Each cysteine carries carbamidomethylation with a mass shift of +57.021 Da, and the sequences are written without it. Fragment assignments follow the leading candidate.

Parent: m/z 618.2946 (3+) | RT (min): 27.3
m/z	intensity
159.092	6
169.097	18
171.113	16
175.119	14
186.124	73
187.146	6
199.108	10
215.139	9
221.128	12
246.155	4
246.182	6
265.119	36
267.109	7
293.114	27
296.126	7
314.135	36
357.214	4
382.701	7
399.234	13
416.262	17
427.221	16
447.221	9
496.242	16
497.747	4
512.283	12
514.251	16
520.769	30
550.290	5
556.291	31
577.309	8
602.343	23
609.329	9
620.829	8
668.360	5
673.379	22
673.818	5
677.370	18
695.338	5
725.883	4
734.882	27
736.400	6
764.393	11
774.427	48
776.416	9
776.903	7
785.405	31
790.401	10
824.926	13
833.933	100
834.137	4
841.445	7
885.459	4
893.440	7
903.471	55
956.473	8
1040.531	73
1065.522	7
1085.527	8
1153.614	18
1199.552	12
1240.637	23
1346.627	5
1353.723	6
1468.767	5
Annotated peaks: 246.182 y2+, 512.283 y4+, 841.445 y7+, 956.473 y8+, 1199.552 y10+, 1346.627 y11+, 673.818 y11++, 293.114 b2+, 357.214 y3-H2O+, 736.400 y6-H2O+, 265.119 a2+
Peptide matches: {"YELTFNEDSEIHEVK": "90%"}
Mods: none
Chemical formula: C82H121N19O30
Measured neutral mass: 1851.862 Da
Probable co-eluting peptide: GKPTDLSIHETAWGLAR, charge 3, m/z 618.00; its peaks: 175.119 y1+, 186.124 b2+, 246.155 y2+, 416.262 y4+, 602.343 y5+, 673.379 y6+, 774.427 y7+, 903.471 y8+, 1040.531 y9+, 1153.614 y10+, 1468.767 y13+

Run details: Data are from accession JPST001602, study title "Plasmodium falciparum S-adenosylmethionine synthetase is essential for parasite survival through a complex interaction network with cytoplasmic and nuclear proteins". The sample: organism: Plasmodium falciparum; strain: NF54; extract: streptavidin pull-down of biotinylated proteins; method: nanoLC-MS/MS Orbitrap Exploris 480 DDA positive mode. The enzyme used for digestion was trypsin. For these spectra the fragmentation method was HCD.